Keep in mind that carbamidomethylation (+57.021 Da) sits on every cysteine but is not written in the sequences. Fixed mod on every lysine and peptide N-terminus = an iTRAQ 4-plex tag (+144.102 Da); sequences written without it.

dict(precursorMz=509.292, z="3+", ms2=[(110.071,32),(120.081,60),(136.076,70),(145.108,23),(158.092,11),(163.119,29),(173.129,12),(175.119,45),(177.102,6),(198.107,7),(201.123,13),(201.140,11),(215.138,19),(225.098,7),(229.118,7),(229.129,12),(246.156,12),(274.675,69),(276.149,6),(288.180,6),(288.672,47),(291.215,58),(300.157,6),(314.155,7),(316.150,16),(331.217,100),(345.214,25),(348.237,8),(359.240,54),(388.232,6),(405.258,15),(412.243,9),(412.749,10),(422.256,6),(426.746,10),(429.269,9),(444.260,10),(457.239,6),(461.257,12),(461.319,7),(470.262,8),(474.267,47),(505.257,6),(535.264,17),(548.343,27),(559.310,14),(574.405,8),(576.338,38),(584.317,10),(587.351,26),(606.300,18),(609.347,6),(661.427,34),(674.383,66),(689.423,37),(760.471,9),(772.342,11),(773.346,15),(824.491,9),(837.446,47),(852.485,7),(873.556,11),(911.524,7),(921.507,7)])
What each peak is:
175.119 y1 +R
246.156 y2 +A
359.240 y3 +L
474.267 y4 +D
587.351 y5 +L
674.383 y6 +S
837.446 y7 +Y
429.269 b2 +RQ
215.138 b2(2+)
576.338 b3 +F
288.672 b3(2+)
689.423 b4 +I
345.214 b4(2+)
852.485 b5 +Y
426.746 b5(2+)
470.262 b6(2+) +S
584.317 b8(2+) +LD
158.092 y1-NH3
229.129 y2-NH3
457.239 y4-NH3
412.243 b2-NH3
559.310 b3-NH3
921.507 b6-H2O
461.257 b6-H2O(2+)
548.343 a3
661.427 a4
824.491 a5
173.129 int. SL-CO
201.123 int. SL
229.118 int. LD
300.157 int. DLA
316.150 int. SLD
120.081 imm. F
136.076 imm. Y
145.108 whole tag
Match: RQFIYSLDLAR
Conf.: 0.99
PTMs: only the fixed ones
Monoisotopic mass: 1524.8534 Da
Share of listed intensity explained: 63%
Bond coverage: 9 of 10
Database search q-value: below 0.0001
Protein: GDP-L-fucose synthase (Gfus, P23591)
Residues: 215-225
Taxon: Mus musculus
Precursor neutral mass: 1524.854 Da

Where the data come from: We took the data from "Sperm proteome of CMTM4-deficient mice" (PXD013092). The analysed material came from Mus musculus. Experimental condition: material: sperm; itraq mix: Cmtm4 knockout and wild type. The digest was prepared with trypsin. The data come from Q Exactive.